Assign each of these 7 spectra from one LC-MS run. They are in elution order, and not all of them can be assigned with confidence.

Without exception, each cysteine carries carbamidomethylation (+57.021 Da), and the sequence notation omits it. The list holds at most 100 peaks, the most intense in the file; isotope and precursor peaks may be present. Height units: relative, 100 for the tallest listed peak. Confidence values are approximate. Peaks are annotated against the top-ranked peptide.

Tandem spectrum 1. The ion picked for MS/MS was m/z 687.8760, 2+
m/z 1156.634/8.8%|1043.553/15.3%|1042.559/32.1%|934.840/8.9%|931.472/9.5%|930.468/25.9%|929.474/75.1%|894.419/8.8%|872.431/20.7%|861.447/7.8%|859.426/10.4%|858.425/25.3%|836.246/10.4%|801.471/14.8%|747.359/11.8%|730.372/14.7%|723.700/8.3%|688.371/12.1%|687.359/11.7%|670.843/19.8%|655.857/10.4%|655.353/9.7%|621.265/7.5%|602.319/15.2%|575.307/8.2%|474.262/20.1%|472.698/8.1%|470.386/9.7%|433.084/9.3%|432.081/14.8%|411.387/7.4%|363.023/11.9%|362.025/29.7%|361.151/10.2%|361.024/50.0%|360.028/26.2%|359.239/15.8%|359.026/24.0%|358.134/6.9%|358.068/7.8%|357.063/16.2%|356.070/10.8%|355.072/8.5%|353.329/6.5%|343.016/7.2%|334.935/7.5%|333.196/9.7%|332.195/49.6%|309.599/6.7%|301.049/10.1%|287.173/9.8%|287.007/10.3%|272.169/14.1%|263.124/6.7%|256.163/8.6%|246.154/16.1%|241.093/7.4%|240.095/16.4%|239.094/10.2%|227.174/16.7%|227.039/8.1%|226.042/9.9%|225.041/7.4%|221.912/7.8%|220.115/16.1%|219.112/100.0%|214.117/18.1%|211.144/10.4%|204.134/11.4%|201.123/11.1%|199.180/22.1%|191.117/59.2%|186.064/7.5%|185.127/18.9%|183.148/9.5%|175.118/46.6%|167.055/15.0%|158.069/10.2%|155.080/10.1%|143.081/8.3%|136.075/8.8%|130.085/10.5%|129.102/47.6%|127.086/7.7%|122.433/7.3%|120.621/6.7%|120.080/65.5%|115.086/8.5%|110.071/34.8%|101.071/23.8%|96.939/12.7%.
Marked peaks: 175.12 y1; 246.15 y2; 359.24 y3; 474.26 y4; 602.32 y5; 929.47 y8; 1042.56 y9; 219.11 b2; 332.20 b3; 191.12 a2; 101.07 immonium Q; 120.08 immonium F; 220.12 b2 isotope; 333.20 b3 isotope; 1043.55 y9 isotope
Shortlist:
1. AFLLAQQQDIAR at M+1: confident, 99%
Calculated mass: 1372.7463 Da | Organism: Nitrospira moscoviensis | Observed mass: 1373.737 Da (M+1 peak)

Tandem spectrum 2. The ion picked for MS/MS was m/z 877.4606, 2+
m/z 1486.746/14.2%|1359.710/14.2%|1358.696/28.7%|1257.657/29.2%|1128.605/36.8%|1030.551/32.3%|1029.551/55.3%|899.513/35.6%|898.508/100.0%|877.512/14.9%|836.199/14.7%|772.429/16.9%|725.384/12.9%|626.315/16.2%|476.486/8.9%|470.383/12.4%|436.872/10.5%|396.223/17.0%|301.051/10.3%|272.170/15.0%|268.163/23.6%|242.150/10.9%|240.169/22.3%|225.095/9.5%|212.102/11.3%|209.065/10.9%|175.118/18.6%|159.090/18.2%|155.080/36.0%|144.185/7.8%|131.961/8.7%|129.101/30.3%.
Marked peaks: 175.12 y1; 898.51 y10; 1029.55 y11; 1128.61 y12; 1257.66 y13; 1358.70 y14; 1486.75 y15; 155.08 b2; 268.16 b3; 396.22 b4; 626.32 b6; 725.38 b7; 240.17 a3; 242.15 int. IQ; 899.51 y10 isotope; 1030.55 y11 isotope; 1359.71 y14 isotope
Shortlist:
1. PGIQTEVMPGLAAGSVAR: probable, 90%
Calculated mass: 1752.9193 Da | Organism: Nitrospira moscoviensis | Observed mass: 1752.907 Da

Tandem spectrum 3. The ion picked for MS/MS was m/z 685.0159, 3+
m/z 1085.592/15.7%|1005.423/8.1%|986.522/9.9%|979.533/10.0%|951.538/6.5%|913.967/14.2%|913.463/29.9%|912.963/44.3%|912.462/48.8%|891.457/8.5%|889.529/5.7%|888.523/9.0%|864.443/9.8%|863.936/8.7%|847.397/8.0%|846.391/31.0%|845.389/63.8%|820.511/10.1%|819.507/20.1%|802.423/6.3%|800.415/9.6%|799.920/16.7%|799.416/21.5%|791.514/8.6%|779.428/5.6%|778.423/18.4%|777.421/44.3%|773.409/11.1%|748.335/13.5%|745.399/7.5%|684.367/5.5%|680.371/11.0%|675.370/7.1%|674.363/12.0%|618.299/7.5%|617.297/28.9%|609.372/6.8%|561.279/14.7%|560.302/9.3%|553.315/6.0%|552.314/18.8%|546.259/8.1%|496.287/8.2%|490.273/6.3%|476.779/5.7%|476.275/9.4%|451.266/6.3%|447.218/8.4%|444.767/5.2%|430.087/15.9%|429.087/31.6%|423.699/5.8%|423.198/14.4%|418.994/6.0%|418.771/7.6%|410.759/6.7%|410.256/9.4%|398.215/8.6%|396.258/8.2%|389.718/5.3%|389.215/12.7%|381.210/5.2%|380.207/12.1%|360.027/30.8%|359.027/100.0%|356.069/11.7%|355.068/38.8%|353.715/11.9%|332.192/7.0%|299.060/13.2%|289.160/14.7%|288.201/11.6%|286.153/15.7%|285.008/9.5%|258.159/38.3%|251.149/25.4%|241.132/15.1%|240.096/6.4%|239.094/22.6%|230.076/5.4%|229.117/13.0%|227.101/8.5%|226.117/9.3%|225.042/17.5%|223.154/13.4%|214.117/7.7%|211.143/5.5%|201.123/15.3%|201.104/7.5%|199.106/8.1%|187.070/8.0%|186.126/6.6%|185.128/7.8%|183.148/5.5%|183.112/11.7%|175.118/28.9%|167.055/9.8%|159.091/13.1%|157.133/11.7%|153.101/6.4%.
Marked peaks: 175.12 y1; 289.16 y2; 546.26 y4; 617.30 y5; 748.34 y6; 845.39 y7; 423.20 y7(2+); 1005.42 y8; 799.42 y13(2+); 863.94 y14(2+); 912.46 y15(2+); 229.12 b2; 201.12 a2; 496.29 int. PELR; 609.37 int. PELRL; 423.70 y7(2+) isotope; 618.30 y5 isotope; 799.92 y13(2+) isotope; 800.42 y13(2+) 2nd isotope; 846.39 y7 isotope; 847.40 y7 2nd isotope; 864.44 y14(2+) isotope; 912.96 y15(2+) isotope; 913.46 y15(2+) 2nd isotope; 913.97 y15(2+) 3rd isotope
Shortlist:
1. IDPELRLPLCPMAQENR at M+1: confident, 99%
Calculated mass: 2051.0292 Da | Organism: Nitrospira moscoviensis | Observed mass: 2052.026 Da (M+1 peak)

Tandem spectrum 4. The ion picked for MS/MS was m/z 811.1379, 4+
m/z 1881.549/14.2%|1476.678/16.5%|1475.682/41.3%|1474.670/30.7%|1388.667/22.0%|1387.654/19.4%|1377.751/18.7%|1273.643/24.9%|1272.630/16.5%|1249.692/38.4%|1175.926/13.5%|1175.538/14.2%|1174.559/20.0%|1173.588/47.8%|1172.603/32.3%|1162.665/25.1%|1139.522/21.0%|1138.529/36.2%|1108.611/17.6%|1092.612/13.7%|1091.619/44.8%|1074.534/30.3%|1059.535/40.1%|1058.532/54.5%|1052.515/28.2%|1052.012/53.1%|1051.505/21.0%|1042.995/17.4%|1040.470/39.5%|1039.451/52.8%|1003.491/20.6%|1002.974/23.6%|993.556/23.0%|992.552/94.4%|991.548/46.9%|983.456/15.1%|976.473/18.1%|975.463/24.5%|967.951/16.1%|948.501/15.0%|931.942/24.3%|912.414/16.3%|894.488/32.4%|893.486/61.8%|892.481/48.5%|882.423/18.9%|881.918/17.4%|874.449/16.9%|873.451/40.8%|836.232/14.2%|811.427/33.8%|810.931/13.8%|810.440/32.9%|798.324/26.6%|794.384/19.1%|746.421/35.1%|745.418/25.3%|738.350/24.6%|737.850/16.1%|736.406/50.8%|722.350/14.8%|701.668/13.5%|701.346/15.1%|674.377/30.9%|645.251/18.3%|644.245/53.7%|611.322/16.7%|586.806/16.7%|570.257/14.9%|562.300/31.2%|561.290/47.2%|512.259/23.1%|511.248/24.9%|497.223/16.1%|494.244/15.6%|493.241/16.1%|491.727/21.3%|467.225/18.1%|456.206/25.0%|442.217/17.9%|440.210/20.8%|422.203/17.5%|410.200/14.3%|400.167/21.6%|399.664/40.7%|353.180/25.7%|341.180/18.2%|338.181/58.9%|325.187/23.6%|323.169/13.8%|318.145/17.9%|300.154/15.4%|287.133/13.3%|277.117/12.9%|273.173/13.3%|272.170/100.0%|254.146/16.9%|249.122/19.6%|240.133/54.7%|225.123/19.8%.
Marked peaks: 338.18 y2; 467.23 y3; 736.41 y6; 873.45 y7; 1058.53 y9; 1173.59 y10; 1272.63 y11; 1387.65 y12; 1474.67 y13; 737.85 y13(2+); 794.38 y14(2+); 931.94 y17(2+); 1002.97 y19(2+); 1051.51 y20(2+); 701.35 y20(3+); 497.22 b4; 644.25 b5; 798.32 b7; 399.66 b7(2+); 456.21 b8(2+); 491.73 b9(2+); 1039.45 b10; 1138.53 b11; 562.30 y4-H2O; 1043.00 y20-NH3(2+); 1074.53 b11-CH4SO; 975.46 b20-H2O(2+); 1175.54 b24-NH3(2+); 240.13 int. PAA; 254.15 int. GVP; 325.19 int. AGVP; 341.18 int. PAAT; 400.17 b7(2+) isotope; 645.25 b5 isotope; 738.35 y13(2+) isotope; 874.45 y7 isotope; 1052.01 y20(2+) isotope; 1052.52 y20(2+) 2nd isotope; 1059.54 y9 isotope; 1139.52 b11 isotope; 1273.64 y11 isotope; 1388.67 y12 isotope; 1475.68 y13 isotope; 1476.68 y13 2nd isotope
Shortlist:
1. PHDFM(+15.99)PGLAGVPAATSSISDVDGQHGVLEYR at M+2: confident, 98%
Calculated mass: 3238.5353 Da | Organism: Nitrospira moscoviensis | Observed mass: 3240.522 Da (M+2 peak)

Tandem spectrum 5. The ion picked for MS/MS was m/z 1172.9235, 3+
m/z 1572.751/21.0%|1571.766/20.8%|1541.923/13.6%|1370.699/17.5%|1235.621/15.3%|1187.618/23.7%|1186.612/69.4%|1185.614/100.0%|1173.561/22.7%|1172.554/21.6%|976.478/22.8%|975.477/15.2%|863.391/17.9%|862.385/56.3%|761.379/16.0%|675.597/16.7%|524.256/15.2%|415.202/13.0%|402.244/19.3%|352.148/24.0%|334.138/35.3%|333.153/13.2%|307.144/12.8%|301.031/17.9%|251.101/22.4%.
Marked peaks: 402.24 y3; 862.39 y7; 975.48 y8; 1185.61 y10; 1370.70 y12; 1571.77 y14; 251.10 b2; 352.15 b3; 334.14 b3-H2O; 863.39 y7 isotope; 976.48 y8 isotope; 1186.61 y10 isotope; 1187.62 y10 2nd isotope
Shortlist:
1. SYTMPFYSGIKEGGVVIINSGQPLLSEEDVQR at M+3: probable, 90%
Calculated mass: 3512.7497 Da | Organism: Nitrospira moscoviensis | Observed mass: 3515.749 Da (M+3 peak)

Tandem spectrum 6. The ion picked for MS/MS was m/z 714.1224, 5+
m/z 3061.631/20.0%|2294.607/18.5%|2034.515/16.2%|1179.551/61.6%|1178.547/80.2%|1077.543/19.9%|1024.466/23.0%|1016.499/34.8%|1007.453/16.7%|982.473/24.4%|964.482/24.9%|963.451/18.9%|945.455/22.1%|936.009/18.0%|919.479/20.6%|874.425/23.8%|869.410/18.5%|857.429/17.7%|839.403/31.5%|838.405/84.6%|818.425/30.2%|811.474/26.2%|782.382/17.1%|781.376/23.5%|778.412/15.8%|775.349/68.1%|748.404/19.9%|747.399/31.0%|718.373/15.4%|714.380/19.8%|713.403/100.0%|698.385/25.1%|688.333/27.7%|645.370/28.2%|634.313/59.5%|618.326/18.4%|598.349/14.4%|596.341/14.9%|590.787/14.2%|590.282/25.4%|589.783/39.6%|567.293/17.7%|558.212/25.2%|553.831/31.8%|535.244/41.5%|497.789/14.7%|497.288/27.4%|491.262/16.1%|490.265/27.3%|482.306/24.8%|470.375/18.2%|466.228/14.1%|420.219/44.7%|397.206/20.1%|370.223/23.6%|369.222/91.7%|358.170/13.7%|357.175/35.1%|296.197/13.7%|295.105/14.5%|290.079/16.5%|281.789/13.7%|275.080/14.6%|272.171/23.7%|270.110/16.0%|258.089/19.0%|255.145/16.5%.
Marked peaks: 490.27 y4; 618.33 y5; 781.38 y6; 838.41 y7; 1024.47 y8; 1178.55 y10; 589.78 y10(2+); 1007.45 y8-NH3; 358.17 int. QTQ; 397.21 int. PIGE; 558.21 int. PCWN; 590.28 y10(2+) isotope; 590.79 y10(2+) 2nd isotope; 782.38 y6 isotope; 839.40 y7 isotope; 1179.55 y10 isotope
Shortlist:
1. GIVDSPIGEFTGAAPCWNCEPQPGWGYQTQNK at M+2: possible, 55%
2. something unlisted: possible, 45%
Observed mass: 3565.576 Da (M+2 peak)

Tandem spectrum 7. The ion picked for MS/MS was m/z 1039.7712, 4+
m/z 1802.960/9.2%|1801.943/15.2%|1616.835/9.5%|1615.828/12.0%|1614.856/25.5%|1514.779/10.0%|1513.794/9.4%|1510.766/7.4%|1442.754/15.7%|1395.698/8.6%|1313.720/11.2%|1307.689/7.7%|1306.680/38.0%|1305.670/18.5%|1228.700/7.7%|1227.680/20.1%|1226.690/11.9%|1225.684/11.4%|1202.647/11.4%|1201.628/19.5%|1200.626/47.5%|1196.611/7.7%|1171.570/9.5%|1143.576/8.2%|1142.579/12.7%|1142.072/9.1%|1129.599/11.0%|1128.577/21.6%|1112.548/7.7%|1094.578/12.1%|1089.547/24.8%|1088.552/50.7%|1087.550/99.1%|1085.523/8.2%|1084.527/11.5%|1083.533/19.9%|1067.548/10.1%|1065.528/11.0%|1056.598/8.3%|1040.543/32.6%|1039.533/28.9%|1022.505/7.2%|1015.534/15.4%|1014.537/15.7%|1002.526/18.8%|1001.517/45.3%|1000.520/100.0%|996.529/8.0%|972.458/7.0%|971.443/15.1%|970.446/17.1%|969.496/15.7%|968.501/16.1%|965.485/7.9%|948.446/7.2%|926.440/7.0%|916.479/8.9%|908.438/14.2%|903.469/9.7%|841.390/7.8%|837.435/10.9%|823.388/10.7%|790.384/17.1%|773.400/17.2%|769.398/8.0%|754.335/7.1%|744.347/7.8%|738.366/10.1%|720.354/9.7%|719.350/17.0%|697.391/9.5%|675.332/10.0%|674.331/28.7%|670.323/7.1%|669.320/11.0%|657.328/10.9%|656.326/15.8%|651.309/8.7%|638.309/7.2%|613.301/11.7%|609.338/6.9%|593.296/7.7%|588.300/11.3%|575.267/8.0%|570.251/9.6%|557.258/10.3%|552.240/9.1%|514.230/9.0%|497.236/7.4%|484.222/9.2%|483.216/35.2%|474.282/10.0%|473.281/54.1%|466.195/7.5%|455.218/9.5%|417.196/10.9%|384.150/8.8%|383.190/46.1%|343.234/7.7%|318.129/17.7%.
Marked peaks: 473.28 y4; 588.30 y5; 719.35 y6; 790.38 y7; 903.47 y8; 1000.52 y9; 1087.55 y10; 1200.63 y11; 1313.72 y12; 1442.75 y13; 1513.79 y14; 1614.86 y15; 1142.07 y22(2+); 318.13 b3; 417.20 b4; 575.27 b6; 674.33 b7; 773.40 b8; 1014.54 b10; 1128.58 b11; 1510.77 b15; 557.26 b6-H2O; 656.33 b7-H2O; 996.53 b10-H2O; 383.19 int. PGVE; 384.15 int. PGDN; 483.22 int. PGDNV; 514.23 int. PGVEM; 570.25 int. PGDNVS; 613.30 int. PGVEMV; 474.28 y4 isotope; 484.22 int. PGDNV isotope; 657.33 b7-H2O isotope; 675.33 b7 isotope; 720.35 y6 isotope; 1001.52 y9 isotope; 1002.53 y9 2nd isotope; 1015.53 b10 isotope; 1088.55 y10 isotope; 1089.55 y10 2nd isotope; 1142.58 y22(2+) isotope; 1201.63 y11 isotope
Shortlist:
1. TTDVTGVVQLNPGVEMVMPGDNVSVTAELISPIAMDQGLR at M+2: probable, 85%
2. TTDVTGVVQLNPGVEMVMPGDN(+0.98)VSVTAELISPIAMDQGLR at M+1: unlikely, 15%
The extra dalton could be deamidation or an isotope peak.
Calculated mass: 4153.0745 Da | Organism: Nitrospira moscoviensis | Observed mass: 4155.056 Da (M+2 peak)

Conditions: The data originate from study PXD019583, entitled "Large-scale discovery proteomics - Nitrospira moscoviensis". Taxonomy: Nitrospira moscoviensis. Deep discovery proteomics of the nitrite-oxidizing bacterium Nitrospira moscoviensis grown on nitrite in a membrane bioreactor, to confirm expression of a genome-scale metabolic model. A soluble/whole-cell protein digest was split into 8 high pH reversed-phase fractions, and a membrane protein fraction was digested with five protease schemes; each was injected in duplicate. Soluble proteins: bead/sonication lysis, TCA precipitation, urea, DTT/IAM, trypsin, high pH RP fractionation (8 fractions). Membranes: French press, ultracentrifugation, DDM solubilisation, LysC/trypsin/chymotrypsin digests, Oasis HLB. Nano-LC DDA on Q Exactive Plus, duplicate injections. Sample details: run type: fraction series; strain: M-1; genome: NZ_CP011801.1; material: cells; medium: NOB mineral salts medium with nitrite; setting: membrane bioreactor, steady state; extract: soluble protein fraction, high pH reversed-phase fractionated; fraction: high pH fraction 6. Digest: trypsin.